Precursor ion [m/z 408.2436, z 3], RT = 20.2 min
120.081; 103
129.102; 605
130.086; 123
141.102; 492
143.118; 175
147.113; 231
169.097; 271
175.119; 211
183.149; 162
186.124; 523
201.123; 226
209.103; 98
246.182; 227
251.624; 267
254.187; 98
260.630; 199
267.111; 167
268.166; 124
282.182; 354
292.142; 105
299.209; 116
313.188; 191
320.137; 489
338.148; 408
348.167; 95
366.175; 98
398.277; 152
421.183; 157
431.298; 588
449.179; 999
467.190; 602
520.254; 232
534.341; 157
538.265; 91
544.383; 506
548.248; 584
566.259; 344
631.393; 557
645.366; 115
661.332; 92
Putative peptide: EAHEVILK(cam)VK
Match probability: 90%
Mods: carbamidomethylation on K8
Theoretical neutral mass: 1221.7081 Da
Explained intensity: 57%
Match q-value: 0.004
Source protein: Glutathione S-transferase theta-1 (Gstt1, Q64471)
Location: 209-218
Observed mass: 1221.709 Da
Residues the ladder does not order: E1-H3
Peak identities:
120.081; 103 = unassigned
129.102; 605 = y1-H2O
130.086; 123 = y1-NH3
141.102; 492 = unassigned
143.118; 175 = unassigned
147.113; 231 = y1
169.097; 271 = unassigned
175.119; 211 = unassigned
183.149; 162 = unassigned
186.124; 523 = unassigned
201.123; 226 = unassigned
209.103; 98 = int. AH
246.182; 227 = y2
251.624; 267 = unassigned
254.187; 98 = unassigned
260.630; 199 = unassigned
267.111; 167 = int. HE
268.166; 124 = unassigned
282.182; 354 = unassigned
292.142; 105 = unassigned
299.209; 116 = int. LK(cam)
313.188; 191 = unassigned
320.137; 489 = b3-H2O
338.148; 408 = b3
348.167; 95 = unassigned
366.175; 98 = unassigned
398.277; 152 = int. LK(cam)V
421.183; 157 = unassigned
431.298; 588 = y3
449.179; 999 = b4-H2O
467.190; 602 = b4
520.254; 232 = unassigned
534.341; 157 = unassigned
538.265; 91 = a5
544.383; 506 = y4
548.248; 584 = b5-H2O
566.259; 344 = b5
631.393; 557 = unassigned
645.366; 115 = unassigned
661.332; 92 = b6-H2O

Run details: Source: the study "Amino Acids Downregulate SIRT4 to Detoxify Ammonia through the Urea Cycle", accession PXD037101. Sample origin: Mus musculus. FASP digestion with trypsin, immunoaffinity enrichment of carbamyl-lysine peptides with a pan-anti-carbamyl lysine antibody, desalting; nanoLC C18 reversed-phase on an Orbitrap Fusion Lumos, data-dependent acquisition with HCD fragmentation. Recorded for this sample: material: liver; extract: carbamyl-lysine peptide immunoenrichment. Enzyme used for proteolysis: trypsin. Which instrument and fragmentation? Orbitrap Fusion Lumos and HCD.